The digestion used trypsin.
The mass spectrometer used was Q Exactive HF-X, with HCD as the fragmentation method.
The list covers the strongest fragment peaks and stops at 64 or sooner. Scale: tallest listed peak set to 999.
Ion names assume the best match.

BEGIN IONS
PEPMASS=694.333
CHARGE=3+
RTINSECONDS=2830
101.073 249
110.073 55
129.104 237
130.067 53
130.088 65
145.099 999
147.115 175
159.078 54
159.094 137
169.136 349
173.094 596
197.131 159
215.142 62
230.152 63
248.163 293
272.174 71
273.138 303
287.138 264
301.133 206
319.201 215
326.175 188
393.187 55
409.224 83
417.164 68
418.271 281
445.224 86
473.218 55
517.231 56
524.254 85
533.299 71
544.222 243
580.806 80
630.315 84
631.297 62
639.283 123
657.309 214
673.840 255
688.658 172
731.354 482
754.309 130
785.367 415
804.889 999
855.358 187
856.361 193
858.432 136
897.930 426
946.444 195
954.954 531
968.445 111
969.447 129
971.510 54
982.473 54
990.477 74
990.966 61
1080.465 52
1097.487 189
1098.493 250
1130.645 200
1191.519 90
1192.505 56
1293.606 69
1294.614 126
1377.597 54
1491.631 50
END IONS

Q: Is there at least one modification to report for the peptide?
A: No, none to report.

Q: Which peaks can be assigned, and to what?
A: 129.104 = y1-H2O, 130.088 = y1-NH3, 145.099 = a2, 147.115 = y1, 159.094 = imm. W, 173.094 = b2, 230.152 = y2-H2O, 248.163 = y2, 273.138 = NW-CO internal, 287.138 = b3, 301.133 = NW internal, 319.201 = y3, 418.271 = y4, 445.224 = a4, 473.218 = b4, 533.299 = y5, 580.806 = y10(2+), 673.840 = y12(2+), 688.658 = parent-NH3(3+), 731.354 = y13(2+), 804.889 = y14(2+), 897.930 = y15(2+), 946.444 = y16-NH3(2+), 954.954 = y16(2+), 990.477 = y17(2+)

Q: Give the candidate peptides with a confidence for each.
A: TANWFDADRDENLDVATK 0.99

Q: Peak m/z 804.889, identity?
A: m/z 804.889 is assigned as y14(2+), that is, the last 14 residues (FDADRDENLDVATK), charge 2+.